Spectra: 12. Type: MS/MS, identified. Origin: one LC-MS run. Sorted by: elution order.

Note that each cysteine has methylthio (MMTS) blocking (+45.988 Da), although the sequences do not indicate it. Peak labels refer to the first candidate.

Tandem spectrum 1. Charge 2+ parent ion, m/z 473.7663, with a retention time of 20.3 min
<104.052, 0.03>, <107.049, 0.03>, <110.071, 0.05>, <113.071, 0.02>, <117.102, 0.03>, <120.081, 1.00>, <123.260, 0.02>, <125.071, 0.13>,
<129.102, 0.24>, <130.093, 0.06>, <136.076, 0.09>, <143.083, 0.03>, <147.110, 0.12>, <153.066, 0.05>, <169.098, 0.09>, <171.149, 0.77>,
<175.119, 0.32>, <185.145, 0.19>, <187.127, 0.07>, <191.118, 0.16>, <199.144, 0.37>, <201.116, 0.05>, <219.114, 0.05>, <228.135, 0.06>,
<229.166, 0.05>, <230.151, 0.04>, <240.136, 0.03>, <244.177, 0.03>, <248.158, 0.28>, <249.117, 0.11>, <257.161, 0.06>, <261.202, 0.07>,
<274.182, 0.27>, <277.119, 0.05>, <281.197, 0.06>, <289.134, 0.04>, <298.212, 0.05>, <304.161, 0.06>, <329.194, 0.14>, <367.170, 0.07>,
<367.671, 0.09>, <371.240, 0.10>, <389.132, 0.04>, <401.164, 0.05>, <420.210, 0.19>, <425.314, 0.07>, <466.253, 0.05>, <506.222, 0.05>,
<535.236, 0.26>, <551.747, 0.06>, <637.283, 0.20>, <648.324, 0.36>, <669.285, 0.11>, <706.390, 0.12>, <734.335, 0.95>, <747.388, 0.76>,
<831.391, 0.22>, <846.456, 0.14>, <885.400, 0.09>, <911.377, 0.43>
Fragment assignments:
147.110: y1
248.158: y2
420.210: y4
535.236: y5
648.324: y6
747.388: y7
846.456: y8
199.144: b2
298.212: b3
129.102: y1-18
230.151: y2-18
171.149: a2
389.132: int DGDT
401.164: int LDGD
Assignment: VVVLDGDTK at M+1
Chance of being right: 99%

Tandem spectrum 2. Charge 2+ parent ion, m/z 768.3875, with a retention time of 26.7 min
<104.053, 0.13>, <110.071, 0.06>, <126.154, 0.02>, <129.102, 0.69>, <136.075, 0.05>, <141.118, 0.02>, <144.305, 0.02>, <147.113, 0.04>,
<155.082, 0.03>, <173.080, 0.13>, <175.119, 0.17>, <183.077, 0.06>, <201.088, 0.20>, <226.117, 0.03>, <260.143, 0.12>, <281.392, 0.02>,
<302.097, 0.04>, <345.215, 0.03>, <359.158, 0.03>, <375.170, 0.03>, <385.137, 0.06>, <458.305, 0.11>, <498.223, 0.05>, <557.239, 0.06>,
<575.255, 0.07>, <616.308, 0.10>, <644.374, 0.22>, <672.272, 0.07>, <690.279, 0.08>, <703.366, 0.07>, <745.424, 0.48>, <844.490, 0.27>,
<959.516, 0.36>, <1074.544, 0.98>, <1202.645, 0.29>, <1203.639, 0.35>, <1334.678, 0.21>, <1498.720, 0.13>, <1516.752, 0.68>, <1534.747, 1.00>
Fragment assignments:
175.119: y1
458.305: y4
644.374: y6
745.424: y7
844.490: y8
959.516: y9
1074.544: y10
1202.645: y11
201.088: b2
575.255: b5
690.279: b6
183.077: b2-18
557.239: b5-18
672.272: b6-18
260.143: int MK
359.158: int KDD
375.170: int MKD
104.053: immonium M
1203.639: y11 isotope
Assignment: EAMKDDVTGEALVR at M+2
Chance of being right: 99%

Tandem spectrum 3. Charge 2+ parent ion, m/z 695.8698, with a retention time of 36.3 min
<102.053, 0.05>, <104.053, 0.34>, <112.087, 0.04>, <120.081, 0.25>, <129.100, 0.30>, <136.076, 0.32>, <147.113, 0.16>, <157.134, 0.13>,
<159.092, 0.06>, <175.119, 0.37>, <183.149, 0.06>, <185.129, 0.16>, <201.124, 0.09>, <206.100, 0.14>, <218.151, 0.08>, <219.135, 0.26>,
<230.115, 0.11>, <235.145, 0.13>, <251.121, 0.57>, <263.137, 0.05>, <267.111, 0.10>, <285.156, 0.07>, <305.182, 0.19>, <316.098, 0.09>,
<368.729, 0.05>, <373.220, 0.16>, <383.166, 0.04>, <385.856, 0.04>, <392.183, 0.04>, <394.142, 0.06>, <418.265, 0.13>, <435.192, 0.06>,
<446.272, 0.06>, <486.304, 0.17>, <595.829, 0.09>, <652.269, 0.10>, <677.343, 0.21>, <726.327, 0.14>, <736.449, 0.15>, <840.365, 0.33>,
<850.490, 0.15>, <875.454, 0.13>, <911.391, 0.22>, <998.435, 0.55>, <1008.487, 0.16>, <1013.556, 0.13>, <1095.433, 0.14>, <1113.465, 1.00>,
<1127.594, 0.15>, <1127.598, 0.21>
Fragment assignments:
175.119: y1
373.220: y3
486.304: y4
736.449: y6
368.729: y6^2+
850.490: y7
1013.556: y8
1127.594: y9
263.137: b2
235.145: a2
112.087: immonium R-17
136.076: immonium Y
Assignment: VYNYNHLLPTR at M+1
Chance of being right: 99%

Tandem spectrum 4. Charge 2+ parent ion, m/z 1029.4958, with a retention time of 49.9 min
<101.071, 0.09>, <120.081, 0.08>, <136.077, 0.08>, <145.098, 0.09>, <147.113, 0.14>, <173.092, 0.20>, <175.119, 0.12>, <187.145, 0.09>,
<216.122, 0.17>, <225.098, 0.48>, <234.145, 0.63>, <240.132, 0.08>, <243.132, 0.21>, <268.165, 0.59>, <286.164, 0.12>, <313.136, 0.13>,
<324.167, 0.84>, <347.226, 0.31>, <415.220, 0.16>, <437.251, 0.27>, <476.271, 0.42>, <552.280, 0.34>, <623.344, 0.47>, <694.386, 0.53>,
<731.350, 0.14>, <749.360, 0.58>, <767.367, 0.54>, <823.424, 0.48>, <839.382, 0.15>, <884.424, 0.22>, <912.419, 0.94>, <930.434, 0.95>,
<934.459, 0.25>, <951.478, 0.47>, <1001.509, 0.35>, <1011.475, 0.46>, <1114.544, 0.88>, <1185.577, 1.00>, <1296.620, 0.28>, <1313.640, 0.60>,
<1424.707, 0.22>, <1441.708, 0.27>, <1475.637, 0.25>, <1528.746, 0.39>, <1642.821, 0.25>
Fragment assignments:
147.113: y1
234.145: y2
347.226: y3
476.271: y4
623.344: y5
694.386: y6
823.424: y7
951.478: y8
1114.544: y9
1185.577: y10
1313.640: y11
1441.708: y12
1528.746: y13
173.092: b2
415.220: b4
934.459: y8-17
1296.620: y11-17
268.165: b3-18
145.098: a2
101.071: immonium Q
120.081: immonium F
136.077: immonium Y
Assignment: ATIENSQQAYQEAFEISK at M+1
Chance of being right: 99%

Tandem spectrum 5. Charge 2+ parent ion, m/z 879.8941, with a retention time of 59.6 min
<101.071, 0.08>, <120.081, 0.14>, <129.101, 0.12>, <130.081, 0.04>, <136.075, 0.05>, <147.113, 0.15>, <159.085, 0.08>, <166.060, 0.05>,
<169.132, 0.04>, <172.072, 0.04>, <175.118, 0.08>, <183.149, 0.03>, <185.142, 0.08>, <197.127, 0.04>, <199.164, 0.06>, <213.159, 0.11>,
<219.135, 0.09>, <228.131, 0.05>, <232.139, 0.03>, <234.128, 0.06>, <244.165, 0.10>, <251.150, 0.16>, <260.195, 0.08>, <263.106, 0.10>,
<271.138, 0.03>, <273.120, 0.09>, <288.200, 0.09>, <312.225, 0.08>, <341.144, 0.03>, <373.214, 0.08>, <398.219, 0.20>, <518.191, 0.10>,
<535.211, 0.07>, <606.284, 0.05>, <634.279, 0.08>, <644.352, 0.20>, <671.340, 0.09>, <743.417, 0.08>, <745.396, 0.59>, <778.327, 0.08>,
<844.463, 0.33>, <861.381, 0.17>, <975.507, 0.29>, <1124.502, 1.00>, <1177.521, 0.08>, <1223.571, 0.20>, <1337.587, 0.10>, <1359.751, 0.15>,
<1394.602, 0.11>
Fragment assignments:
175.118: y1
232.139: y2
644.352: y7
745.396: y8
844.463: y9
975.507: y10
1124.502: y11
1223.571: y12
1337.587: y13
263.106: b2
535.211: b5
634.279: b6
518.191: b5-17
606.284: a6
172.072: int GN
271.138: int GNV
273.120: int TGN
120.081: immonium F
Assignment: FDTGNVCMVTGGANLGR at M+1
Chance of being right: 99%

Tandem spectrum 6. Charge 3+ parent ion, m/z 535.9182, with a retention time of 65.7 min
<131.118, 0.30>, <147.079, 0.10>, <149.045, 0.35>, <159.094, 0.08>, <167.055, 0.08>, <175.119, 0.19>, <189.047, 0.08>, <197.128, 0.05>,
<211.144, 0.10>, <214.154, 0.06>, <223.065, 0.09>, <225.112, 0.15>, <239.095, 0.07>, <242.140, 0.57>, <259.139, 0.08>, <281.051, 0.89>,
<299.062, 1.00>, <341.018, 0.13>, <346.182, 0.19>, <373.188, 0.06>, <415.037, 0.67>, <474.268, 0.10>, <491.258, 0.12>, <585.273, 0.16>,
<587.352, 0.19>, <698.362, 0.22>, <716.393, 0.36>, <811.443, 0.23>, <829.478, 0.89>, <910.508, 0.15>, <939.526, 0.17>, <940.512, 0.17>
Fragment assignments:
175.119: y1
585.273: y5
698.362: y6
811.443: y7
910.508: y8
373.188: y3-18
159.094: immonium W
Assignment: DCGVSWVILGHSER at M+2
Chance of being right: 90%

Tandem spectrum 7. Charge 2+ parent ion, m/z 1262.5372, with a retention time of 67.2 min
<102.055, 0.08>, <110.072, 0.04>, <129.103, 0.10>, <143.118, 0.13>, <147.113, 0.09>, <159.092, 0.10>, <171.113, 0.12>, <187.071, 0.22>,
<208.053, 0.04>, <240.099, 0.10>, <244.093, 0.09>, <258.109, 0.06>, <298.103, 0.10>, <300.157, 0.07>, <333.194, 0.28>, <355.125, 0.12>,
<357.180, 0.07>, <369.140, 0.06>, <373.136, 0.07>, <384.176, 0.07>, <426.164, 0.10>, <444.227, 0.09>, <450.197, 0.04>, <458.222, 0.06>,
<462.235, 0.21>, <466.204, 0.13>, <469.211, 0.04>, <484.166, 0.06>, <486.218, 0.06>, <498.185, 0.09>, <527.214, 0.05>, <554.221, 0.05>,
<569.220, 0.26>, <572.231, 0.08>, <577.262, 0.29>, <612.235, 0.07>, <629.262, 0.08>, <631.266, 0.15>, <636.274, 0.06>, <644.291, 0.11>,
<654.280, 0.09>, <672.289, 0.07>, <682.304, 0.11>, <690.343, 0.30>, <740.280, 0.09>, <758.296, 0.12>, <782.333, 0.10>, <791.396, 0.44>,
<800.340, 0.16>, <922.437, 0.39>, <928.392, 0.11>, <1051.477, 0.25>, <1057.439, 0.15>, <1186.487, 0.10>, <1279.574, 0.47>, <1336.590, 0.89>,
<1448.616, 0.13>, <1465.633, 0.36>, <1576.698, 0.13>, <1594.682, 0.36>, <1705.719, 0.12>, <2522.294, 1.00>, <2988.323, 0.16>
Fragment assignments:
147.113: y1
333.194: y2
462.235: y3
577.262: y4
690.343: y5
791.396: y6
922.437: y7
1051.477: y8
1279.574: y10
1336.590: y11
1465.633: y12
1594.682: y13
171.113: b2
300.157: b3
357.180: b4
486.218: b5
672.289: b7
800.340: b8
928.392: b9
1057.439: b10
1186.487: b11
129.103: y1-18
444.227: y3-18
1448.616: y12-17
1705.719: y14-17
654.280: b7-18
782.333: b8-18
143.118: a2
458.222: a5
644.291: a7
187.071: int EG
240.099: int EQ-18
244.093: int GEG
258.109: int EQ
373.136: int EGEG
102.055: immonium E
159.092: immonium W
Assignment: GIEGEGEQQEEGPMEMTLDEWK at M+2
Chance of being right: 99%

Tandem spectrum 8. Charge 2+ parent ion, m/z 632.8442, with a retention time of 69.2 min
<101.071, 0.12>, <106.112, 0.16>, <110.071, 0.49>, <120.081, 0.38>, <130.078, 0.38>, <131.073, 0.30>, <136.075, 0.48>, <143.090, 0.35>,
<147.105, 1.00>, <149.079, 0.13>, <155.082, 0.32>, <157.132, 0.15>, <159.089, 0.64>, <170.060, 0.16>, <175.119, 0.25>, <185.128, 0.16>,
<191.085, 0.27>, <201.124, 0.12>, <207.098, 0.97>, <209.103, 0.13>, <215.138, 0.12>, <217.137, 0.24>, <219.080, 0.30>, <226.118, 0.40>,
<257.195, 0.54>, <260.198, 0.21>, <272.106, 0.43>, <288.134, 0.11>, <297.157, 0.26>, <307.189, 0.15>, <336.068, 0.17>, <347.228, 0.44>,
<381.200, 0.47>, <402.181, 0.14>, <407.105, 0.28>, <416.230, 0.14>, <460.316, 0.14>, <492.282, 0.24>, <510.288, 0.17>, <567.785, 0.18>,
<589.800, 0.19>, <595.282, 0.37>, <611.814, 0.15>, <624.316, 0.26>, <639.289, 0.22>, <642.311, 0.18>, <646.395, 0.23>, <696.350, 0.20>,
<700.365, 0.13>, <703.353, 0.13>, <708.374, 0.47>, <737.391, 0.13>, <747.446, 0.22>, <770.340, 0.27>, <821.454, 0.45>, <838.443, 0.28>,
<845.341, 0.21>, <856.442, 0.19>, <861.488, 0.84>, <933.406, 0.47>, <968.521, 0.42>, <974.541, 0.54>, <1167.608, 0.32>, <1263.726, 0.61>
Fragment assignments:
260.198: y2
347.228: y3
460.316: y4
646.395: y5
747.446: y6
861.488: y7
272.106: b3-18
Assignment: ASMLNTWISLK at M+1
Chance of being right: 90%

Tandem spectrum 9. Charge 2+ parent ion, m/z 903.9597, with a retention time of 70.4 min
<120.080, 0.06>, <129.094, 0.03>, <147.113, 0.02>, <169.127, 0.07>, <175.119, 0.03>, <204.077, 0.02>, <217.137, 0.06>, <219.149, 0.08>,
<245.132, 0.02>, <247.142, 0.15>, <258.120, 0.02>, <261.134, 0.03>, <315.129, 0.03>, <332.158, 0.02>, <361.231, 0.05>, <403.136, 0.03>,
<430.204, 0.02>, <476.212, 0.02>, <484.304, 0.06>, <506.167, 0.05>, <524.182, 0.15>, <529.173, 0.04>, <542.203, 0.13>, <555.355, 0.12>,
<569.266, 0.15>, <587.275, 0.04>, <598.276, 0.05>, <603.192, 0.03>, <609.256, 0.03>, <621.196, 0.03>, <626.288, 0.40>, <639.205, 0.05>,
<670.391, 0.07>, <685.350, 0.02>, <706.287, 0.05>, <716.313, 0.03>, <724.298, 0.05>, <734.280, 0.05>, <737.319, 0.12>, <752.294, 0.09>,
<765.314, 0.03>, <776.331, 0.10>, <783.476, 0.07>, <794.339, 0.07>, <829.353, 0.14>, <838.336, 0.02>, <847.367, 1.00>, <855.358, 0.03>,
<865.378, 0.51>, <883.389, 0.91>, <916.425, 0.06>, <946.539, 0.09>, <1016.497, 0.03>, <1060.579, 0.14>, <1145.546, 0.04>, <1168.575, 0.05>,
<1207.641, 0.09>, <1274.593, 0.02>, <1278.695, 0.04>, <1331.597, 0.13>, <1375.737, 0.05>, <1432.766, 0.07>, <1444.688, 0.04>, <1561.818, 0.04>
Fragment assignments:
175.119: y1
555.355: y5
670.391: y6
783.476: y7
946.539: y8
1060.579: y9
1207.641: y10
1278.695: y11
1375.737: y12
1432.766: y13
1561.818: y14
245.132: b2
217.137: a2
120.080: immonium F
Assignment: IMEGPAFNYLDAPVIR at M+1
Chance of being right: 90%

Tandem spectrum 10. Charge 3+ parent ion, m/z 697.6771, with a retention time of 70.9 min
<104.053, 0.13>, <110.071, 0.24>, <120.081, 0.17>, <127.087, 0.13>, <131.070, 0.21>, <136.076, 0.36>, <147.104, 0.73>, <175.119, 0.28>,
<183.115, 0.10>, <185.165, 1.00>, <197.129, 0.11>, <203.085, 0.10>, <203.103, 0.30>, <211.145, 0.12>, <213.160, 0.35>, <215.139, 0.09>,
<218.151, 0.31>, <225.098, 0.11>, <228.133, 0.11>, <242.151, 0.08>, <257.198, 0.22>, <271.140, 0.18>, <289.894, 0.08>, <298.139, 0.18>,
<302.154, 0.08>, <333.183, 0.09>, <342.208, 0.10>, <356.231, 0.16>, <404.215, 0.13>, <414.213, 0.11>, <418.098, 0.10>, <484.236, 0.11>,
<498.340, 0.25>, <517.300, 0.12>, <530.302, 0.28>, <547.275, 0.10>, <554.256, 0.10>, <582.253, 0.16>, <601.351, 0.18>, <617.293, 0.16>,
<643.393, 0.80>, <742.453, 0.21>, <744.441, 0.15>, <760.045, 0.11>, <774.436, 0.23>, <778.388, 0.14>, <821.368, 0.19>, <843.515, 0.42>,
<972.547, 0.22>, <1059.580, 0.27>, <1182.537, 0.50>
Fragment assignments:
218.151: y2
404.215: y4
517.300: y5
774.436: y8
1182.537: y12
213.160: b2
342.208: b3
554.256: y11-18^2+
185.165: a2
104.053: immonium M
110.071: immonium H
Assignment: IVEIDSHIGCAMSGLIADAK at M+2
Chance of being right: 90%

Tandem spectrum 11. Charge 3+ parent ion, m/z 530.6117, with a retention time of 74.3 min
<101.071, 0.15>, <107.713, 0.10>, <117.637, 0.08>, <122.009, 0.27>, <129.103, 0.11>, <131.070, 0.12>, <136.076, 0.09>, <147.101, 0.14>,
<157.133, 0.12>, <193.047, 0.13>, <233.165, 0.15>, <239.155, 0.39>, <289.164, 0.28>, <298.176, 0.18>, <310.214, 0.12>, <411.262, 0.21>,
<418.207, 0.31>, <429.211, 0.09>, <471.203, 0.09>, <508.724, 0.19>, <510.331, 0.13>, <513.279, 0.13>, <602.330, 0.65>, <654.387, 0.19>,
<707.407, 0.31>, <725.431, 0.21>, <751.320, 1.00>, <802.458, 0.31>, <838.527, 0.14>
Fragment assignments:
289.164: y2
418.207: y3
602.330: y5
751.320: y6
298.176: b3
411.262: b4
510.331: b5
654.387: b7
725.431: b8
513.279: y4-18
707.407: b8-18
310.214: int PVI
Assignment: TPVIVGSALCALENR at M+1
Chance of being right: 99%

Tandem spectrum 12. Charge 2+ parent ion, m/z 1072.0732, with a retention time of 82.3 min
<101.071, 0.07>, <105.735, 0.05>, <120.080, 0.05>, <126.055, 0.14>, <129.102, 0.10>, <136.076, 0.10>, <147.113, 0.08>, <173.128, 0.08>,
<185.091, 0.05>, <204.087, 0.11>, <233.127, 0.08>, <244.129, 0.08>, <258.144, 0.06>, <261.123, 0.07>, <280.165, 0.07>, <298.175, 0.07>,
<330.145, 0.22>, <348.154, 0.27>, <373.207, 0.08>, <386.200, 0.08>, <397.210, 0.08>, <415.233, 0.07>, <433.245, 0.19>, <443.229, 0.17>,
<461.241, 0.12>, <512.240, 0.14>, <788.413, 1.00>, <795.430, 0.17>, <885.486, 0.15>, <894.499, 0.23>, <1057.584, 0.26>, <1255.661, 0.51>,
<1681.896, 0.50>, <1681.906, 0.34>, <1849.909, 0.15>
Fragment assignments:
147.113: y1
788.413: y7
1057.584: y10
1681.896: y16
261.123: b2
348.154: b3
461.241: b4
1255.661: b12
129.102: y1-18
258.144: y2-17
386.200: y3-18
330.145: b3-18
443.229: b4-18
233.127: a2
433.245: a4
185.091: int PS
280.165: int PSL-18
298.175: int PSL
397.210: int PGLE
101.071: immonium Q
136.076: immonium Y
Assignment: YPSLPGLEDLGIVPTSVEQK at M+1
Chance of being right: 90%

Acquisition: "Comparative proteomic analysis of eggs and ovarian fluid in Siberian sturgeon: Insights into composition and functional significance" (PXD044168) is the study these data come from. Sampled organism(s): Acipenser baerii. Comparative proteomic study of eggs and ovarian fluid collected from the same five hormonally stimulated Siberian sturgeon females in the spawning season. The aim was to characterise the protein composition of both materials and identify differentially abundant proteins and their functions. Protein digestion was performed with trypsin. Measured on Orbitrap Exploris 480.